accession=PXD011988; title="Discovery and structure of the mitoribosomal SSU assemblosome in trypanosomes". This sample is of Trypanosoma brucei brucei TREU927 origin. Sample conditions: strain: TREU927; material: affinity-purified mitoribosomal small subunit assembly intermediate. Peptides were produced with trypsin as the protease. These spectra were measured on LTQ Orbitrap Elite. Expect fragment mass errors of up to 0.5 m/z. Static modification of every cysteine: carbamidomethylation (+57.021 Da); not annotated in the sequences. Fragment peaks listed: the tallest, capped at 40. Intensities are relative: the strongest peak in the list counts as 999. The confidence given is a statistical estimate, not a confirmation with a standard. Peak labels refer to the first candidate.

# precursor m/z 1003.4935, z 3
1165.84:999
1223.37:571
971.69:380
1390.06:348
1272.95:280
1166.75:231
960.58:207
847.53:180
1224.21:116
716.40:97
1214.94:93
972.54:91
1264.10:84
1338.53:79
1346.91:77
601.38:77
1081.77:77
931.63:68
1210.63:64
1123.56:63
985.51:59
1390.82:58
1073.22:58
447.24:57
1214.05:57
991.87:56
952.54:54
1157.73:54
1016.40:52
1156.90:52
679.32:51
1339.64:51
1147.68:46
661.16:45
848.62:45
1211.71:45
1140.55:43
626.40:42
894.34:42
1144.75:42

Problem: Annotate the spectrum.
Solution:
ion	m/z
y21 2+	1165.84
y22 2+	1223.37
y25 2+	1390.06
y23 2+	1272.95
y8	960.58
y7	847.53
y6	716.40
y23-NH3 2+ or y23-H2O 2+	1264.10
y5	601.38
b20 2+	1081.77
y16 2+	931.63
y10	1210.63
y9	1123.56
b4-H2O	447.24
b6	679.32
y7 13C	848.62
y10 13C	1211.71

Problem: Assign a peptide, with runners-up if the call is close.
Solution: TESFVDPNTGVAHTTLQSYLMDAIELR, 99%

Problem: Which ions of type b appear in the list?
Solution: b6 and b20.

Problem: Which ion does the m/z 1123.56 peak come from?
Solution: The peak at m/z 1123.56 is the ion y9, which here means the last 9 residues (YLMDAIELR), charge 1+.

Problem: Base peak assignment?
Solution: The identity of the m/z 1165.84 peak is y21 2+: the last 21 residues (PNTGVAHTTLQSYLMDAIELR), charge 2+.